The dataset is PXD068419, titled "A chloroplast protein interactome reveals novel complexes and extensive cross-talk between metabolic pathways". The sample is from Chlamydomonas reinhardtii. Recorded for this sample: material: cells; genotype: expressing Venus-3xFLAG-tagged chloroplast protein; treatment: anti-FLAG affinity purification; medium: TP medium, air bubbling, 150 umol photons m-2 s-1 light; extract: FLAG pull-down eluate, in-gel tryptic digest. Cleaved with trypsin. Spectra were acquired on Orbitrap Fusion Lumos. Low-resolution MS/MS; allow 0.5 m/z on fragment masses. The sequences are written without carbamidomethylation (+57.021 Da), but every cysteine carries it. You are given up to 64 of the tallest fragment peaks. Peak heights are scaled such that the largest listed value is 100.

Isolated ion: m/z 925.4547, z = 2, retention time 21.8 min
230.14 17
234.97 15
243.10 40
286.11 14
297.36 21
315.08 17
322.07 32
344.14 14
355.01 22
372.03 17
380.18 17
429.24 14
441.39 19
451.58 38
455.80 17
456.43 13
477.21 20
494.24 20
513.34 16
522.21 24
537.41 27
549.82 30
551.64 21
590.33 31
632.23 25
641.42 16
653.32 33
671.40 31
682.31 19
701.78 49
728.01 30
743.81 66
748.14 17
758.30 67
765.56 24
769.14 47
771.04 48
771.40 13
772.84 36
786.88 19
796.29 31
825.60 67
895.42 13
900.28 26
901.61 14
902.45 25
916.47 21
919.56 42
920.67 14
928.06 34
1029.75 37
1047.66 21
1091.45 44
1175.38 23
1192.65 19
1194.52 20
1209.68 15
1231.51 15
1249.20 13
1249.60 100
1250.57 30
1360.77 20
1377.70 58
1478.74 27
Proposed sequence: GGKETKGTATPGNEAEFR
Reliability: near certain
Modified residues: none; Elemental formula: C77H124N24O29; Calculated monoisotopic mass: 1848.8966 Da; Mass error: -0.9 ppm; Share of listed intensity explained: 33%; Bonds covered: 10 of 17; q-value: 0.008; Source protein: Nucleoplasmin-like domain-containing protein (CHLRE_12g551050v5, A0A2K3D658); Location: 300-317; Protein's organism: Chlamydomonas reinhardtii; Precursor neutral mass: 1848.895 Da; Residues whose order the peaks leave open: G1-K3, A9-T10, P11-G12, N13-E14, A15-E16, F17-R18
Peak assignments:
y2	322.07
y4	522.21
y6	765.56
y8	919.56
y10	1091.45
y11	1192.65
y12	1249.60
y13	1377.70
y14	1478.74
b3	243.10
b4	372.03
y8-NH3	902.45
y12-H2O	1231.51
b4-NH3	355.01
b7-NH3	641.42
a4	344.14
parent-H2O^2	916.47
y8 13C	920.67
y12 13C	1250.57